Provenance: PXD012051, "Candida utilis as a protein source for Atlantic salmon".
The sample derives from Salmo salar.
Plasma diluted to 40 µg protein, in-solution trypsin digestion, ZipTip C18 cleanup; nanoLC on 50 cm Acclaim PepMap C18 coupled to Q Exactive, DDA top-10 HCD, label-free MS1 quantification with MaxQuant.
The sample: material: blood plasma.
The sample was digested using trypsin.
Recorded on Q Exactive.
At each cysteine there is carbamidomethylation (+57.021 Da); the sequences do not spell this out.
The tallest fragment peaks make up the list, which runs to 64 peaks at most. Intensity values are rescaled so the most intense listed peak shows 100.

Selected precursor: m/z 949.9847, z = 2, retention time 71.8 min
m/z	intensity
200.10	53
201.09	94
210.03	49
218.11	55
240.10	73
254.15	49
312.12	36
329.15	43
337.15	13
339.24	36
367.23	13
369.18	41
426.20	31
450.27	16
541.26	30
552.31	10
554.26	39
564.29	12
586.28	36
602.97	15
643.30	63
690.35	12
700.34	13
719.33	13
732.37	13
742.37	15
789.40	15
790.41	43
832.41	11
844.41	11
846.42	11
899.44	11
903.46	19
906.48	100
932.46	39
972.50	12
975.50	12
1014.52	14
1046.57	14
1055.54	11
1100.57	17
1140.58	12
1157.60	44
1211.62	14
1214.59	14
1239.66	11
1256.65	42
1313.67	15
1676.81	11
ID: VGPLTNDFKGQVGPAAEQA
Est. probability: 90%
Could also be: none
Formula: C83H131N23O28 | Theoretical neutral mass: 1897.9534 Da | Mass error: +0.8 ppm | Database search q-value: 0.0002 | Protein match: Apolipoprotein A-I (APOA1, B5XBH3) | Location: 227-245 | Protein's organism: Salmo salar | Precursor neutral mass: 1897.955 Da | Cleavage: one end was not made by the enzyme | Residues the ladder does not order: V1-P3, T5-F8, G10-Q11, P14-E17, Q18-A19
Fragment annotation:
200.10	53	y2-18
201.09	94	y2-17
210.03	49	n/a
218.11	55	y2
240.10	73	n/a
254.15	49	b3
312.12	36	n/a
329.15	43	y3-18
337.15	13	n/a
339.24	36	a4
367.23	13	b4
369.18	41	int(PAAE)
426.20	31	n/a
450.27	16	b5-18
541.26	30	n/a
552.31	10	n/a
554.26	39	n/a
564.29	12	n/a
586.28	36	y6
602.97	15	n/a
643.30	63	y7
690.35	12	n/a
700.34	13	n/a
719.33	13	n/a
732.37	13	b15-18^2
742.37	15	y8
789.40	15	n/a
790.41	43	n/a
832.41	11	b17-18^2
844.41	11	b8
846.42	11	n/a
899.44	11	n/a
903.46	19	n/a
906.48	100	n/a
932.46	39	n/a
972.50	12	b9
975.50	12	n/a
1014.52	14	n/a
1046.57	14	n/a
1055.54	11	y11
1100.57	17	n/a
1140.58	12	b11-17
1157.60	44	b11
1211.62	14	n/a
1214.59	14	n/a
1239.66	11	b12-17
1256.65	42	b12
1313.67	15	b13
1676.81	11	n/a